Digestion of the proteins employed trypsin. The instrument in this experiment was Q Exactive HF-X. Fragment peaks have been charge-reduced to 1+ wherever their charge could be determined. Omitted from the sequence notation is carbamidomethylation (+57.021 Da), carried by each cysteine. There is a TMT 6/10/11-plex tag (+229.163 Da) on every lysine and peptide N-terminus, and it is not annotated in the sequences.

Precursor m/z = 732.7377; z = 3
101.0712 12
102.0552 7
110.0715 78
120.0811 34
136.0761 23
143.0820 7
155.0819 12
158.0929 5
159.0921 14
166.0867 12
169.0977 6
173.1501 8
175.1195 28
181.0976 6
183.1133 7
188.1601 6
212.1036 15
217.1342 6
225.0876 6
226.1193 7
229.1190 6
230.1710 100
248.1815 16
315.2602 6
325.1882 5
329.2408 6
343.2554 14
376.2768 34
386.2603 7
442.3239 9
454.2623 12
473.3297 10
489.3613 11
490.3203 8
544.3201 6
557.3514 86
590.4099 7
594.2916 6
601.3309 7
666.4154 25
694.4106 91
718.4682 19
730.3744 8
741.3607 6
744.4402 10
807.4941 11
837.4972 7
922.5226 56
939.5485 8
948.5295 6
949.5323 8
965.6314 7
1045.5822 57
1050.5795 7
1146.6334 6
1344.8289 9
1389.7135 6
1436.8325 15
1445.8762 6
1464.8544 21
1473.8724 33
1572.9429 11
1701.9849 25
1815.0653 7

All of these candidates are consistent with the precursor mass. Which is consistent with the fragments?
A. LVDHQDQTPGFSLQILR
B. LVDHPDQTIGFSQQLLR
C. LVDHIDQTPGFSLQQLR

LVDHIDQTPGFSLQQLR, labeled C. Number of matched b and y ions: 5 for A, 7 for B and 14 for C.

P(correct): 99%
Ion assignments:
m/z 175.1195: y1 +R
m/z 544.3201: y4 +QQL
m/z 744.4402: y6 +SL
m/z 948.5295: y8 +GF
m/z 1045.5822: y9 +P
m/z 1146.6334: y10 +T
m/z 1389.7135: y12 +DQ
m/z 343.2554: b1 +L
m/z 442.3239: b2 +V
m/z 557.3514: b3 +D
m/z 694.4106: b4 +H
m/z 807.4941: b5 +I
m/z 922.5226: b6 +D
m/z 1050.5795: b7 +Q
m/z 158.0929: y1-NH3
m/z 315.2602: a1
m/z 666.4154: a4
m/z 155.0819: int(PG)
m/z 229.1190: int(ID)
m/z 101.0712: Imm-Q
m/z 110.0715: Imm-H
m/z 120.0811: Imm-F
m/z 230.1710: cleaved tag